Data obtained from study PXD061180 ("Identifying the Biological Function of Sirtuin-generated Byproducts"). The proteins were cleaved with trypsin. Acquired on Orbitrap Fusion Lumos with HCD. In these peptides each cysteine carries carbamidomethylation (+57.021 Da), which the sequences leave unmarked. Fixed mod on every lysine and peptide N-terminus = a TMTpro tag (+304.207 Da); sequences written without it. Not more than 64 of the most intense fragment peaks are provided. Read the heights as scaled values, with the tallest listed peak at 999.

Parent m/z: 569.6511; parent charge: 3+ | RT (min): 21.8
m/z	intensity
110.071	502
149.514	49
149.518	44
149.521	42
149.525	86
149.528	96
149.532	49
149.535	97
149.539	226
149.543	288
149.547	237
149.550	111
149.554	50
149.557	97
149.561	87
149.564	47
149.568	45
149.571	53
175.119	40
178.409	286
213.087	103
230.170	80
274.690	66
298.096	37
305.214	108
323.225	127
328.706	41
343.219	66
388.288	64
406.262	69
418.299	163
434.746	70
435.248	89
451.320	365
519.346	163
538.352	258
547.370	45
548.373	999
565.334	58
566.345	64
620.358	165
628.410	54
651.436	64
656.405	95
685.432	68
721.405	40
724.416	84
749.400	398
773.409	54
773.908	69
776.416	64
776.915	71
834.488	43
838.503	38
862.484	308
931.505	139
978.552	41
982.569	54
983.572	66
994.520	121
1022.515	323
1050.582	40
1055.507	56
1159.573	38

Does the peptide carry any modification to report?
None.

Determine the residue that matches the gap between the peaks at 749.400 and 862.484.
The peaks are 113.084 apart, matching leucine or isoleucine (L/I) with residue mass 113.084.

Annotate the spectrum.
imm H at 110.07 | y2++ at 274.69 | internal CH at 298.10 | whole tag at 305.21 | y3++ at 343.22 | b1 at 418.30 | y1 at 451.32 | y2 at 548.37 | b3 at 620.36 | y3 at 685.43 | a4 at 721.41 | b4 at 749.40 | a5 at 834.49 | b5 at 862.48 | a6 at 994.52 | b6 at 1022.52 | b7 at 1159.57

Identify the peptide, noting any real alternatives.
ISDELCHPK (confidence 0.99)

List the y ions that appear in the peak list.
y1, y2 and y3.

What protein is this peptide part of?
Zinc finger MYM-type protein 1 (ZMYM1, Q5SVZ6), residues 433 to 441.